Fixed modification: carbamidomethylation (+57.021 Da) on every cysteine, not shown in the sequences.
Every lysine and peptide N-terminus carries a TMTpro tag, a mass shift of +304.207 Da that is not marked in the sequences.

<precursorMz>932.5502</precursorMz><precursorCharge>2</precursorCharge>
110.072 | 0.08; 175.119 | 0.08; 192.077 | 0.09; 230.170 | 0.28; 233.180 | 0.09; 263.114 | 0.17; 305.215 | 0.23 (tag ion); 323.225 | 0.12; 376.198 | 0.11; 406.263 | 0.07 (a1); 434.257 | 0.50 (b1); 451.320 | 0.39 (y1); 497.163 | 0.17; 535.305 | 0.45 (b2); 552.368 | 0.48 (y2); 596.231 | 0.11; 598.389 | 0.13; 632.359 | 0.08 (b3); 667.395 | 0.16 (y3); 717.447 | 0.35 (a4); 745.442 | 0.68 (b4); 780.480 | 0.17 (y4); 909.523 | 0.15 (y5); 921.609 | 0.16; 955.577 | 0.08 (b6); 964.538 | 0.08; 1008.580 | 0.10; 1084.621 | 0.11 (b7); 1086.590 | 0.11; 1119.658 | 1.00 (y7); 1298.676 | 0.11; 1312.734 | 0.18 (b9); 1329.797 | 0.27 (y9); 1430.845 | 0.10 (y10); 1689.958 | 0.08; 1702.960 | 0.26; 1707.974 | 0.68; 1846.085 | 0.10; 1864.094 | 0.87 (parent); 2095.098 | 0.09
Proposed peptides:
1. ETPIPLELDTK, 99%
Modifications: only the fixed ones
Monoisotopic mass: 1863.0850 Da
Precursor error: +0.4 ppm
Share of listed intensity explained: 67%
Cleavages seen: 9 of 10
Protein match: Cytochrome P450 3A (LOC103050666, A0A9F3QUN8)
Position in protein: 455-465
Observed mass: 1863.086 Da
Order not shown by the fragments: P5-L6

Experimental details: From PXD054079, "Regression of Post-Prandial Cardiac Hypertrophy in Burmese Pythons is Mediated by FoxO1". Taxonomy: Python bivittatus. Recorded for this sample: material: heart ventricle tissue; mixed: pooled feeding timepoints (TMT multiplex). Cleaved with trypsin. MS instrument: Q Exactive HF-X. Peaks come from MaxQuant's processed lists, in which most multiply charged fragments are given as 1+.